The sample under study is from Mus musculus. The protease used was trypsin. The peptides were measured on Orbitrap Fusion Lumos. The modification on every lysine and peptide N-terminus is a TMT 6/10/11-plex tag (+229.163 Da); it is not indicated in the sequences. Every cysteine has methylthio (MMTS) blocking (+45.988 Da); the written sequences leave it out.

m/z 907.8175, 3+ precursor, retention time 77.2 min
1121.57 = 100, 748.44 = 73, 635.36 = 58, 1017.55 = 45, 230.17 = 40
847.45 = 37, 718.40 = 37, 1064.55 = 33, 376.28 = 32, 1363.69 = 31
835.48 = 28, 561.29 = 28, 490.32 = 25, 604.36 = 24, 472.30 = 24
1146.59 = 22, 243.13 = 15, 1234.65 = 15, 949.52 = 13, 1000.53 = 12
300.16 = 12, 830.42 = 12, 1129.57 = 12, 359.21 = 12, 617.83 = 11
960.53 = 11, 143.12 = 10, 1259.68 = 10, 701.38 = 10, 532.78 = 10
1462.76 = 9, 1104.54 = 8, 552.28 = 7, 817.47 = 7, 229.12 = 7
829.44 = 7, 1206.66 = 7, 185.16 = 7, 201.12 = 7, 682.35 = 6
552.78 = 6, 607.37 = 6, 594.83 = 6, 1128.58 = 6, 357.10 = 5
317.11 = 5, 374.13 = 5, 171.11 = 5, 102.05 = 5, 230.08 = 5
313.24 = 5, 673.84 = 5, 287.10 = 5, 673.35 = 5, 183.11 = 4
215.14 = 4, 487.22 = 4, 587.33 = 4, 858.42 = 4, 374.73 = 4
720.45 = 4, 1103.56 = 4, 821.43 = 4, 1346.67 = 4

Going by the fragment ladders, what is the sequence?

Precursor record: m/z 907.8175 | charge 3+ | neutral mass 2720.431 Da.

y ions read from the C-terminal end; the starting point is water plus a proton (19.018):
y1 376.28: +357.26 = K(+229.16)
y2 490.32: +114.04 = N
y3 604.36: +114.04 = N
y4 718.40: +114.04 = N
y5 847.45: +129.05 = E
y6 960.53: +113.08 = L/I
y7 1017.55: +57.02 = G
y8 1146.59: +129.04 = E
y9 1259.68: +113.09 = L/I
Mass difference, last y ion to MH+: 1461.76 = a gap, not read here

With a proton (1.007) as the starting point, the b ladder from the N-terminus reads:
b1 359.21: +358.20 = E with the terminal +229.16
b2 472.30: +113.09 = L/I
b3 635.36: +163.06 = Y
b4 748.44: +113.08 = L/I
b5 835.48: +87.04 = S
b6 949.52: +114.04 = N
b7 1064.55: +115.03 = maybe D
b8 1121.57: +57.02 = G
b9 1234.65: +113.08 = L/I
b10 1363.69: +129.04 = E
b11 1462.76: +99.07 = V

Partial sequence: ELYLSN(115.03 Da)GLEVLEGLENNNK. Leu and Ile weigh the same, so both are written L.

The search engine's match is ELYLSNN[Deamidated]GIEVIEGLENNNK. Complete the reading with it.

115.03 = N[Deamidated] (calculated 115.027)
Whole peptide: calculated 2720.427 Da, measured 2720.431.

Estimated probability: 98%
Peak labels:
imm(E): 102.05
internal GI-CO: 143.12
internal GI: 171.11
internal LS-H2O: 183.11
internal LS: 201.12
internal IE-CO: 215.14
internal EV: 229.12
internal NN[Deamidated]: 230.08
intact tag: 230.17
internal IE: 243.13
internal NN[Deamidated]G: 287.10
internal GIE: 300.16
internal SNN[Deamidated]: 317.11
b1: 359.21
internal SNN[Deamidated]G: 374.13
y1: 376.28
b2: 472.30
y2: 490.32
y3-NH3: 587.33
y3: 604.36
a3: 607.37
b3: 635.36
y4-NH3: 701.38
y4: 718.40
a4: 720.45
b4: 748.44
b5-H2O: 817.47
y5-NH3: 830.42
b5: 835.48
y5: 847.45
b6: 949.52
y6: 960.53
y7-NH3: 1000.53
y7: 1017.55
b7: 1064.55
b8-H2O: 1103.56
b8-NH3: 1104.54
b8: 1121.57
y8-H2O: 1128.58
y8-NH3: 1129.57
y8: 1146.59
a9: 1206.66
b9: 1234.65
y9: 1259.68
b10-NH3: 1346.67
b10: 1363.69
b11: 1462.76